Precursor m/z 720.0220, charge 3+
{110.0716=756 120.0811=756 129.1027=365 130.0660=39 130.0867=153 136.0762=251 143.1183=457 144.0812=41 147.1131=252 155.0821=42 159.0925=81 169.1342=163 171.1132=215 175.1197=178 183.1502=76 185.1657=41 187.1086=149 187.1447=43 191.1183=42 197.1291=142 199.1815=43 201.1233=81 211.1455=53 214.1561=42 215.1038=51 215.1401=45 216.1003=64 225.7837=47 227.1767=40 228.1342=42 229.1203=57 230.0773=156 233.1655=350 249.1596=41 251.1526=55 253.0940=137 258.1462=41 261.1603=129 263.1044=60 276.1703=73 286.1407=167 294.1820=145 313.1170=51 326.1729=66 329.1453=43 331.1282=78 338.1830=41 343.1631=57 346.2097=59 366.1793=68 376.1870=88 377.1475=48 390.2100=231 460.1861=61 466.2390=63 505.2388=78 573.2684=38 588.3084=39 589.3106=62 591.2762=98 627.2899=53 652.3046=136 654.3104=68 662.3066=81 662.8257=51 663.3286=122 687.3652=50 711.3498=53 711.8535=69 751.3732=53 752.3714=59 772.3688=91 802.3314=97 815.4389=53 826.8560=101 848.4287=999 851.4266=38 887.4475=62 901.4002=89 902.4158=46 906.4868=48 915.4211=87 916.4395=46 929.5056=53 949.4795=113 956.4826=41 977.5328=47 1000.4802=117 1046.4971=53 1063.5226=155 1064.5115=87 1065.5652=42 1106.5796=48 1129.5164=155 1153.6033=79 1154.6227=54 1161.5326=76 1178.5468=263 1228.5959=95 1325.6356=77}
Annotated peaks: 147.1131: y1 +K, 294.1820: y2 +F, 197.1291: y3^2 +V, 906.4868: y8, 977.5328: y9 +A, 1106.5796: y10 +E, 253.0940: b2 +HD, 366.1793: b3 +I, 802.3314: b7, 915.4211: b8 +L, 591.2762: b10^2 +HE, 662.3066: b12^2 +AA, 826.8560: b15^2 +VDD, 129.1027: y1-18, 130.0867: y1-17, 276.1703: y2-18, 338.1830: a3, 110.0716: immonium H, 120.0811: immonium F, 136.0762: immonium Y
Proposed peptide: HDIYASDLHEAAVDDIVFK, very high, 99%
Theoretical neutral mass: 2157.0378 Da
Precursor error: +2.9 ppm
Cleavages seen: 12 of 18
Stretches of unproven order: H1-D2, Y4-D7, V13-D15
Probably co-isolated: GLDVDNLYISHIQVNQAQK, 3+, precursor 719.04. Ions: 171.1132: b2, 286.1407: b3, 346.2097: y3, 588.3084: y5, 815.4389: y7

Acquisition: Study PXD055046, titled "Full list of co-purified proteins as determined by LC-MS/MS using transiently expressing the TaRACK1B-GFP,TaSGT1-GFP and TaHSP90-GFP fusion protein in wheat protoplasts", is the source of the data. Sample source (organism): Triticum aestivum. The digesting enzyme was trypsin. Fragmentation used: HCD.